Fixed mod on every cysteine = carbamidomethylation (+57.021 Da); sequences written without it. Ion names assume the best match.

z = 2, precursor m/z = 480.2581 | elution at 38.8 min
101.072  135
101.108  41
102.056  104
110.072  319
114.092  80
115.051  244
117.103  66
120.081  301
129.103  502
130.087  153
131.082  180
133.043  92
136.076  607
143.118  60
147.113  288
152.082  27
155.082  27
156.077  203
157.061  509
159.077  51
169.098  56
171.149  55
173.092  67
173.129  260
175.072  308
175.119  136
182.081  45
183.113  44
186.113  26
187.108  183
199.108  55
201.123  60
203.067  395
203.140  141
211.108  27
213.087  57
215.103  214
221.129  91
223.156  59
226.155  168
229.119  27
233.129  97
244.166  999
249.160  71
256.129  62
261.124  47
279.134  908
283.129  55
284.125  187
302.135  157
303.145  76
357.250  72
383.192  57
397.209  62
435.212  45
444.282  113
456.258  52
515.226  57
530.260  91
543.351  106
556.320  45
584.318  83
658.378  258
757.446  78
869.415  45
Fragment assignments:
m/z 147.113: y1
m/z 244.166: y2
m/z 357.250: y3
m/z 444.282: y4
m/z 543.351: y5
m/z 658.378: y6
m/z 757.446: y7
m/z 203.067: b2
m/z 302.135: b3
m/z 129.103: y1-H2O
m/z 130.087: y1-NH3
m/z 226.155: y2-H2O
m/z 284.125: b3-H2O
m/z 175.072: a2
m/z 101.108: imm K
Candidate sequences:
- SDVDVSLPK (99%)
Precursor error: +4.7 ppm
Explained intensity: 37%
Bonds covered: 7 of 8
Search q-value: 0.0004
Protein: AHNAK nucleoprotein (AHNAK, A0A3Q2HJF2)
Observed mass: 958.502 Da
Order not shown by the fragments: S1-D2

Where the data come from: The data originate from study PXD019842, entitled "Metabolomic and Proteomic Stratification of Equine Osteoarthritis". Species: Equus caballus. Experimental condition: material: synovial fluid; extract: ProteoMiner depleted. Cleaved with trypsin. Instrument of acquisition: Q Exactive.